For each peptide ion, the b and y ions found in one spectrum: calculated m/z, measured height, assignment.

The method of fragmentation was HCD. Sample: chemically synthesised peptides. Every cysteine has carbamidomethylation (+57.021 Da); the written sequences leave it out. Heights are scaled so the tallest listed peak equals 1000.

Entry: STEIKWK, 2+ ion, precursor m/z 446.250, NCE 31
147.113/533 [y1]|189.087/646 [b2]|287.689/22 [y4(2+)]|318.130/171 [b3]|333.192/701 [y2]|
352.211/104 [y5(2+)]|373.198/9 [b6(2+)]|402.734/427 [y6(2+)]|431.214/60 [b4]|461.287/446 [y3]|
559.309/60 [b5]|574.371/725 [y4]|703.414/1000 [y5]|745.388/82 [b6]|804.461/130 [y6]

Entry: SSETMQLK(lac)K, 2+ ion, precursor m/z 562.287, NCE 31
147.113/1000 [y1]|175.071/544 [b2]|294.689/32 [y4(2+)]|304.114/235 [b3]|347.229/686 [y2]|
360.210/59 [y5(2+)]|405.162/141 [b4]|410.733/23 [y6(2+)]|460.313/438 [y3]|536.202/121 [b5]|
588.372/433 [y4]|719.412/589 [y5]|777.345/18 [b7]|820.460/838 [y6]|949.502/472 [y7]|
1036.534/86 [y8]

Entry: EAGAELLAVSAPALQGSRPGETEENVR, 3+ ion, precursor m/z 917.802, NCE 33
175.119/177 [y1]|201.087/61 [b2]|258.108/185 [b3]|274.187/37 [y2]|329.146/73 [b4]|
388.230/39 [y3]|458.188/69 [b5]|517.273/58 [y4]|571.272/99 [b6]|665.821/17 [y12(2+)]|
684.356/42 [b7]|747.363/61 [y6]|755.393/50 [b8]|786.392/18 [y14(2+)]|870.437/358 [y16(2+)]|
905.956/257 [y17(2+)]|949.472/760 [y18(2+)]|999.006/487 [y19(2+)]|1030.480/95 [y9]|1034.525/1000 [y20(2+)]|
1091.067/570 [y21(2+)]|1147.609/224 [y22(2+)]|1212.130/112 [y23(2+)]|1276.159/33 [y25(2+)]

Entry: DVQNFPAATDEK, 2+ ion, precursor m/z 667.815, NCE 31
147.113/440 [y1]|215.103/484 [b2]|276.155/203 [y2]|343.161/206 [b3]|366.182/55 [y7(2+)]|
391.182/260 [y3]|439.716/32 [y8(2+)]|457.204/303 [b4]|492.230/133 [y4]|563.267/188 [y5]|
604.273/219 [b5]|610.301/61 [y11(2+)]|634.304/151 [y6]|701.325/9 [b6]|731.357/1000 [y7]|
772.362/30 [b7]|843.400/24 [b8]|878.425/253 [y8]|944.447/48 [b9]|992.468/160 [y9]|
1120.527/16 [y10]|1219.595/10 [y11]

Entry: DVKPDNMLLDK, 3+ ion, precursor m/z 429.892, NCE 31
147.113/1000 [y1]|215.103/72 [b2]|244.658/10 [y4(2+)]|262.140/287 [y2]|310.178/30 [y5(2+)]|
335.164/46 [b6(2+)]|343.198/39 [b3]|367.199/22 [y6(2+)]|375.224/442 [y3]|400.684/7 [b7(2+)]|
440.250/9 [b4]|457.226/18 [b8(2+)]|473.239/30 [y8(2+)]|488.308/267 [y4]|537.287/159 [y9(2+)]|
555.277/102 [b5]|619.348/64 [y5]|669.320/181 [b6]|733.391/7 [y6]|800.361/63 [b7]|
913.445/5 [b8]|945.471/38 [y8]

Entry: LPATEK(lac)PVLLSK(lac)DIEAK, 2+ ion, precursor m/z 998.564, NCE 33
147.113/70 [y1]|211.144/161 [b2]|218.150/122 [y2]|282.181/96 [b3]|347.193/64 [y3]|
383.229/90 [b4]|454.758/9 [b8(2+)]|460.277/88 [y4]|511.300/18 [b9(2+)]|512.271/129 [b5]|
575.304/96 [y5]|642.874/11 [y11(2+)]|712.388/192 [b6]|742.932/24 [y12(2+)]|775.420/75 [y6]|
807.453/18 [y13(2+)]|809.440/10 [b7]|825.472/167 [b14(2+)]|862.452/243 [y7]|908.509/93 [b8]|
942.022/56 [y16(2+)]|975.536/159 [y8]|1021.593/79 [b9]|1088.620/161 [y9]|1134.677/50 [b10]|
1187.688/56 [y10]|1221.709/17 [b11]|1284.741/1000 [y11]|1484.857/154 [y12]|1536.852/14 [b13]|
1613.900/49 [y13]|1714.947/57 [y14]|1785.984/47 [y15]

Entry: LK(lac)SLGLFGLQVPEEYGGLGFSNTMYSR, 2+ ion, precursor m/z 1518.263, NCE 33
314.207/616 [b2]|401.239/406 [b3]|858.377/329 [y7]|1289.594/304 [y12]|1452.658/323 [y13]|
1807.796/1000 [y16]

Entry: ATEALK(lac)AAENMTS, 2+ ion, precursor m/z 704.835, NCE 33
104.052/234 [imm(M)]|106.050/65 [y1]|173.092/435 [b2]|207.098/1000 [y2]|302.135/535 [b3]|
373.172/723 [b4]|486.256/281 [b5]|686.372/481 [b6]|828.446/263 [b8]|957.489/299 [b9]|
1202.572/185 [b11]

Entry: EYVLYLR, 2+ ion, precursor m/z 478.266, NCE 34
175.119/336 [y1]|288.203/229 [y2]|293.113/142 [b2]|392.182/17 [b3]|451.266/755 [y3]|
564.350/1000 [y4]|663.419/617 [y5]|668.329/55 [b5]|826.482/58 [y6]

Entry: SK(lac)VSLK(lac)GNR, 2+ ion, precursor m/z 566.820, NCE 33
175.119/57 [y1]|288.155/571 [b2]|289.162/68 [y2]|330.195/4 [y5(2+)]|346.183/142 [y3]|
373.711/3 [y6(2+)]|387.224/137 [b3]|423.246/3 [y7(2+)]|474.256/16 [b4]|523.304/12 [y8(2+)]|
546.299/158 [y4]|587.340/6 [b5]|659.383/118 [y5]|746.416/898 [y6]|845.484/1000 [y7]|
1045.600/5 [y8]

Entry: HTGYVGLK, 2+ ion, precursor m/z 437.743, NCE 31
147.113/1000 [y1]|239.114/496 [b2]|260.197/147 [y2]|279.637/54 [b5(2+)]|296.135/57 [b3]|
308.148/16 [b6(2+)]|317.218/334 [y3]|364.690/7 [b7(2+)]|416.287/136 [y4]|459.199/142 [b4]|
558.267/66 [b5]|579.350/62 [y5]|615.289/324 [b6]|636.372/428 [y6]|728.373/135 [b7]|
737.419/653 [y7]